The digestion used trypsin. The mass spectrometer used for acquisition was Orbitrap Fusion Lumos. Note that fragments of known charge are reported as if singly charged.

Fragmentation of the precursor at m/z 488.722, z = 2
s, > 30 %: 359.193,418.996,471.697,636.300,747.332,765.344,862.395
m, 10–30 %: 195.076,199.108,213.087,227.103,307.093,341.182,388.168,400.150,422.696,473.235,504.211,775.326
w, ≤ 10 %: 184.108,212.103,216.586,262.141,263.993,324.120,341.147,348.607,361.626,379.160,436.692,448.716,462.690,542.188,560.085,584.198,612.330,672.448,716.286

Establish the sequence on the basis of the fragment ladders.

Given a precursor m/z of 488.722 and a charge of 2+, the neutral mass equals 975.429 Da.

y ladder from the C-terminus, baseline water + proton = 19.018:
y2 262.141: +243.123 = a gap that fits D + K, or R + S (order open)
y3 359.193: +97.052 = P
y4 473.235: +114.042 = N
y5 636.300: +163.065 = Y
y6 765.344: +129.044 = E
y7 862.395: +97.051 = P
Going from the last y ion to the whole peptide (MH+): 114.04 = N

b series (read from the N-terminus; start 1.007, a proton):
b2 212.103: +211.096 = a gap that fits N + P (order open)
b3 341.147: +129.044 = E
b4 504.211: +163.064 = Y

Together the steps give NPEYNP<gap 243.123>, with each open stretch written as its mass.

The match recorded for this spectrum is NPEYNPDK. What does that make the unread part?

The gap of 243.123 is DK, calculated 243.122.
The whole peptide comes to 975.430 Da, against 975.429 measured.

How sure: 99%
Annotation:
a2+	184.11
b2-NH3+	195.08
int PE-CO	199.11
b2+	212.10
int PD	213.09
int PE	227.10
y2+	262.14
b3-NH3+	324.12
b3+	341.15
y3-H2O+	341.18
y3+	359.19
y7-H2O++	422.70
y4+	473.24
b4+	504.21
y5+	636.30
int PEYNPD	716.29
y6-H2O+	747.33
y6+	765.34
y7+	862.40